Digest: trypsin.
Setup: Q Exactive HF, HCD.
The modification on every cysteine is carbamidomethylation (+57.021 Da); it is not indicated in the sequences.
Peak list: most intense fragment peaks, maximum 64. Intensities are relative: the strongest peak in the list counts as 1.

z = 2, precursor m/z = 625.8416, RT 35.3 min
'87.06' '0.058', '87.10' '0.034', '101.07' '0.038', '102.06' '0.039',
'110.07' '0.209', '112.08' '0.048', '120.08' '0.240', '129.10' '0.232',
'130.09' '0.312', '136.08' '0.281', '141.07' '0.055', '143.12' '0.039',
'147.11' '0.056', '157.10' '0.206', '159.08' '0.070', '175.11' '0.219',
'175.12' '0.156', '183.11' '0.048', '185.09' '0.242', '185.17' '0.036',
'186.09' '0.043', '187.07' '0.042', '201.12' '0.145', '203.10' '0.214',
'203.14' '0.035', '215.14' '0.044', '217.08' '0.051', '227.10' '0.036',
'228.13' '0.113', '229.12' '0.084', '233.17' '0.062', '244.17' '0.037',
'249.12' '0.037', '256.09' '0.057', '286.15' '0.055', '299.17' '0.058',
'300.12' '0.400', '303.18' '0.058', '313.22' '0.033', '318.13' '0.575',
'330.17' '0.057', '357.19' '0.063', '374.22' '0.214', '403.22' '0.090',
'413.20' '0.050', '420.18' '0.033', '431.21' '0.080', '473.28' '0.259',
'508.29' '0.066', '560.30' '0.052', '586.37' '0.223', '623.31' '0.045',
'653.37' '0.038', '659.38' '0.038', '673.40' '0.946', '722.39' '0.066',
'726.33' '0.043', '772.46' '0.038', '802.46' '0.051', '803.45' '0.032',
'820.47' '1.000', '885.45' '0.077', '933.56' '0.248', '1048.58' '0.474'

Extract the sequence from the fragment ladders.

The precursor sits at m/z 625.8416 with charge 2+, so the neutral mass is 1249.669 Da.

Start at 19.018 (water plus a proton) and follow the y series from the C-terminus:
y1 175.12: +156.10 = R
y2 303.18: +128.06 = Q
y3 374.22: +71.04 = A
y4 473.28: +99.06 = V
y5 586.37: +113.09 = L/I
y6 673.40: +87.03 = S
y7 820.47: +147.07 = F
y8 933.56: +113.09 = L/I
y9 1048.58: +115.02 = D
MH+ - last y ion: 202.10 = perhaps A + M, or T + T (order unknown)

The b ions, taken from the N-terminus, build up from a proton (1.007):
b2 203.10: +202.09 = perhaps A + M, or T + T (order unknown)
b3 318.13: +115.03 = D
b4 431.21: +113.08 = L/I

From these steps alone: [gap 202.09]DLFSLVAQR. Any L could be I.

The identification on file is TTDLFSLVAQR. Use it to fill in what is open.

The gap of 202.09 is TT, calculated 202.095.
Peptide mass: 1249.667 Da (calculated).

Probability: 0.99
Interpreted peaks: y1 at 175.12; y2 at 303.18; y3 at 374.22; y4 at 473.28; y5 at 586.37; y6 at 673.40; y7 at 820.47; y8 at 933.56; y9 at 1048.58; b2 at 203.10; b3 at 318.13; b4 at 431.21; y2-NH3 at 286.15; y3-NH3 at 357.19; y7-H2O at 802.46; y7-NH3 at 803.45; b2-H2O at 185.09; b3-H2O at 300.12; b4-H2O at 413.20; a2 at 175.11; a4 at 403.22; internal SL-H2O at 183.11; internal SL at 201.12; internal TD at 217.08; internal DL at 229.12; internal VAQ at 299.17; Imm-Q at 101.07; Imm-F at 120.08